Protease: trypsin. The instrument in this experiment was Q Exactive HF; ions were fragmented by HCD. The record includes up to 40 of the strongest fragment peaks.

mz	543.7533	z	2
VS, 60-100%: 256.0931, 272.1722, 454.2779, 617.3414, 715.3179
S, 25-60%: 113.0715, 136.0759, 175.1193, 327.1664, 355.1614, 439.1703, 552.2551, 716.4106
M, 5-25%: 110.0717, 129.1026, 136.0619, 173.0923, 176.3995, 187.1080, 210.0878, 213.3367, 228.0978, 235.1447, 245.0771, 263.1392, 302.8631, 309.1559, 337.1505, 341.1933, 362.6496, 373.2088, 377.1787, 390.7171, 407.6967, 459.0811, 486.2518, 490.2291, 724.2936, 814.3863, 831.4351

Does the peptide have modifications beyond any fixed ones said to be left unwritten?
Yes, the peptide is modified: phosphorylation on S7.

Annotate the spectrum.
immonium Y	136.0759
b2	173.0923
y1	175.1193
y2	272.1722
y3-H3PO4	341.1933
b4-NH3	355.1614
y3	439.1703
y4-H3PO4	454.2779
y4	552.2551
y5-H3PO4	617.3414
y5	715.3179

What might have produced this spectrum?
ATAQYLS(+79.97)PR
Chance of being right: 99%